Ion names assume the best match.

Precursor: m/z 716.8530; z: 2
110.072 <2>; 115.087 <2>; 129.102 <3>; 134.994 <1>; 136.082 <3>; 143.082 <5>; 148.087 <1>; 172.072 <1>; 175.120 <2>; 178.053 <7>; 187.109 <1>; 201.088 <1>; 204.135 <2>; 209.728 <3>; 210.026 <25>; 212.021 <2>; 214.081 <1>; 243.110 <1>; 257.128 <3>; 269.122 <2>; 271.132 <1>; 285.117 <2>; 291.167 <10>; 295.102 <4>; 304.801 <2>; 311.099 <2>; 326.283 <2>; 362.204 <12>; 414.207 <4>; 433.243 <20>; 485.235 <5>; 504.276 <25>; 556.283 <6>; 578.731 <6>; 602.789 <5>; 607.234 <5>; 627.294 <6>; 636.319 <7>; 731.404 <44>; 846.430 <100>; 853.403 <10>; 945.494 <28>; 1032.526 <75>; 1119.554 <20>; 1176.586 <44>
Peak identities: {"a2": 115.09, "y1-H2O": 129.10, "b2": 143.08, "int. NG": 172.07, "y2-NH3": 187.11, "y2": 204.14, "int. ANG": 243.11, "b3": 257.13, "y3": 291.17, "y4": 362.20, "y5": 433.24, "y6": 504.28, "y8": 731.40, "y9": 846.43, "y10": 945.49, "y11": 1032.53, "y12": 1119.55, "y13": 1176.59}
Possible identities:
1. AANGSSVDVQAAASGK - 99%
Modified residues: none
Chemical formula: C57H97N19O24
Share of listed intensity explained: 78%
Bonds covered: 12 of 15
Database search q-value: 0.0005
From protein: Serine aminopeptidase S33 domain-containing protein (CHLRE_17g718600v5, A0A2K3CQ50)
Position in protein: 6-21
Species: Chlamydomonas reinhardtii
Order taken from the database: V9-Q10, G15-K16

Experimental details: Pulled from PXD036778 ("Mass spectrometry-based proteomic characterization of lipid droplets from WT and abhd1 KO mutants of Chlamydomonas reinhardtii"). The sample comes from Chlamydomonas reinhardtii. Recorded for this sample: material: isolated lipid droplets; treatment: nitrogen starvation; genotype: abhd1-2 knockout. Proteins were cut into peptides with trypsin. Instrument used: Q Exactive HF.